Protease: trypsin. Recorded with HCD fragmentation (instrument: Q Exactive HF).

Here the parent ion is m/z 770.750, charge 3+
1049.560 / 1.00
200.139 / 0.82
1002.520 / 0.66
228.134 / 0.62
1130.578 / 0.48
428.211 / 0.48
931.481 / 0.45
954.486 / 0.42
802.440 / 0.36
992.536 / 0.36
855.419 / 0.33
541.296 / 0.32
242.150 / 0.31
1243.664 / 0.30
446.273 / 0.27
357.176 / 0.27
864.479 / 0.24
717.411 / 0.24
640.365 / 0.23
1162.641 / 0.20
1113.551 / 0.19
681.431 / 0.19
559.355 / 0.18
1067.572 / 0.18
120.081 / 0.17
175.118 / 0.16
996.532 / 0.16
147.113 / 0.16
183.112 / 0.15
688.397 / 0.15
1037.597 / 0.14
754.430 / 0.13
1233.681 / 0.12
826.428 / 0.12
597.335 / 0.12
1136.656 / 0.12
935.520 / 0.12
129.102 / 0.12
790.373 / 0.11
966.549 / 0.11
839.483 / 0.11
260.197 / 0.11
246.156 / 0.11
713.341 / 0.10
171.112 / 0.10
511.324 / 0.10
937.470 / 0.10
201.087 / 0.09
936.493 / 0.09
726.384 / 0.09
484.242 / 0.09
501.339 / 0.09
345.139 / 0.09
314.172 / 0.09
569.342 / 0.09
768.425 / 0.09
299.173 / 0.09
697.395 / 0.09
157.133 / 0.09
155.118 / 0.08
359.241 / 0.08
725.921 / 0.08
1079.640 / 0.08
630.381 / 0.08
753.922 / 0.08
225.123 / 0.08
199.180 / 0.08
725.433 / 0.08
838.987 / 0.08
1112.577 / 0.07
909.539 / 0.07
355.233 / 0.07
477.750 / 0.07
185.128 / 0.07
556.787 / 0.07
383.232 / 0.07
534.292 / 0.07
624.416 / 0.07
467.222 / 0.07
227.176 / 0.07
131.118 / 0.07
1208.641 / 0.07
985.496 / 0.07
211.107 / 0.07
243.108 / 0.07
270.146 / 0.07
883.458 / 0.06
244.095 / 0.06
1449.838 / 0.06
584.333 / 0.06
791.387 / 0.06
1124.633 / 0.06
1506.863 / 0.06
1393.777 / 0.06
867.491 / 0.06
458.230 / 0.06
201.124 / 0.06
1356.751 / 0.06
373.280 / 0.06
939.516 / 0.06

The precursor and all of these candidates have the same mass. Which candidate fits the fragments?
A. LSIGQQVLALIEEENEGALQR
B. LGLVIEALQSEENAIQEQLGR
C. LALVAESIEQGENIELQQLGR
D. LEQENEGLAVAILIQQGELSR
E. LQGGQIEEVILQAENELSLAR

Final answer: E, LQGGQIEEVILQAENELSLAR.

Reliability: confident
Fragment annotation:
internal LA-CO: 157.133
y1: 175.118
internal LS-H2O: 183.112
internal LA: 185.128
internal IL-CO: 199.180
internal AE: 201.087
internal LS: 201.124
b2-NH3: 225.123
internal IL: 227.176
b2: 242.150
internal QGG: 243.108
y2: 246.156
b3: 299.173
internal ILQ: 355.233
internal NEL: 357.176
y3: 359.241
internal GQIE: 428.211
y4: 446.273
b5-NH3: 467.222
y10-H2O++: 556.787
y5: 559.355
a6: 569.342
b6: 597.335
y6: 688.397
b7: 726.384
y7: 802.440
b8: 855.419
y8: 931.481
b9-NH3: 937.470
b9: 954.486
y9-NH3: 985.496
y9: 1002.520
b10-H2O: 1049.560
b10: 1067.572
y10-H2O: 1112.577
y10-NH3: 1113.551
y10: 1130.578
b11-H2O: 1162.641
y11: 1243.664
y12: 1356.751